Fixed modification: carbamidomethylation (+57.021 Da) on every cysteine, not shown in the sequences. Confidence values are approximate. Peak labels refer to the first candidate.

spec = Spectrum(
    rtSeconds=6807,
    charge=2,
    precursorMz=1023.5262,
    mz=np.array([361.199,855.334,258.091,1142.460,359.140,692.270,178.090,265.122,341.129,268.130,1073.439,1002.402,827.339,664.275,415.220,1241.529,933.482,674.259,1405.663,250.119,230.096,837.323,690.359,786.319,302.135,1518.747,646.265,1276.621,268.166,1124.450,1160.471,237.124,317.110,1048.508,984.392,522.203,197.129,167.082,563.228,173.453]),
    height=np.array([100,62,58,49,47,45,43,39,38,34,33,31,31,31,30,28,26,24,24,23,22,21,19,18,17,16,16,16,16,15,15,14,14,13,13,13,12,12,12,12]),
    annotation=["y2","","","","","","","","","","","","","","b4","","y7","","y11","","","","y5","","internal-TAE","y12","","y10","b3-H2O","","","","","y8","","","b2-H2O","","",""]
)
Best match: ITAELLEDIDKDTIDWR (confidence 99%)
Modified residues: none
Calculated mass: 2045.0317 Da
Precursor mass error: +3.0 ppm
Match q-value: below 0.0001
Measured neutral mass: 2045.038 Da
Order not fixed by the main ion series: I1-E4, D8-I9, K11-D12, T13-D15, W16-R17

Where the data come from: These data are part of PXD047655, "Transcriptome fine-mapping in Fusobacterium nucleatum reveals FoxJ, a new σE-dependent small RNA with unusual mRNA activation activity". Sample source (organism): Fusobacterium nucleatum subsp. nucleatum ATCC 23726. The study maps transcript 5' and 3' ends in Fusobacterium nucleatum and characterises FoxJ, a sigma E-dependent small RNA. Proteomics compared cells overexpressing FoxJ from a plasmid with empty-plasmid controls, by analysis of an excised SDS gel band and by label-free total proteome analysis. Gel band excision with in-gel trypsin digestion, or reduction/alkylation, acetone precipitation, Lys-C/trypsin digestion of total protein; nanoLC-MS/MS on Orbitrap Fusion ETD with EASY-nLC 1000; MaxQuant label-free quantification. Enzymatic digestion was performed using trypsin. Measured on Orbitrap Fusion (HCD).